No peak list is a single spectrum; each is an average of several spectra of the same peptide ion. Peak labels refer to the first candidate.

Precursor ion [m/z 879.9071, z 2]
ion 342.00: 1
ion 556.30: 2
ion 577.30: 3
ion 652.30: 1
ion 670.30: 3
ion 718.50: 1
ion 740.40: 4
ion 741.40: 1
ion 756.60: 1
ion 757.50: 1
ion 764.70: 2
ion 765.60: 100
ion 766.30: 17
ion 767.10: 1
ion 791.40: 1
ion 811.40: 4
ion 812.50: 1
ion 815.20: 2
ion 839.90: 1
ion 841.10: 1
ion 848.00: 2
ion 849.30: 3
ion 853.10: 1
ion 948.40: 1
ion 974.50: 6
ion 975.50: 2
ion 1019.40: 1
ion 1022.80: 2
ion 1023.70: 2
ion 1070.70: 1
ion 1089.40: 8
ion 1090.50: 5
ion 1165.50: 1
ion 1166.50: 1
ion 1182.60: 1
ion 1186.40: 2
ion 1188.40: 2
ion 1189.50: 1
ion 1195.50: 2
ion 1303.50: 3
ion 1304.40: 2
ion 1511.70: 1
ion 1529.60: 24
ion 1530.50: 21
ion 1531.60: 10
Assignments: 577.30 [y5], 670.30 [b6], 740.40 [y6], 741.40 [y6 isotope], 765.60 [y13++], 811.40 [y7], 812.50 [y7 isotope], 948.40 [b8], 974.50 [y8], 975.50 [y8 isotope], 1019.40 [b9], 1089.40 [y9], 1090.50 [y9 isotope], 1303.50 [y11], 1304.40 [y11 isotope], 1511.70 [y13-H2O], 1529.60 [y13], 1530.50 [y13 isotope]
Shortlist:
- TQPEDVDYAYTELSK (confidence 0.99)
Calculated mass: 1757.7996 Da
Source protein: Fructose-bisphosphate aldolase class 2 (fbaA, P0AB71)
Residues: 198-212

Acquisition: The sample under study is from Escherichia coli. Frag. method: CID. Fragments were measured at unit resolution, so match them within 0.5 m/z.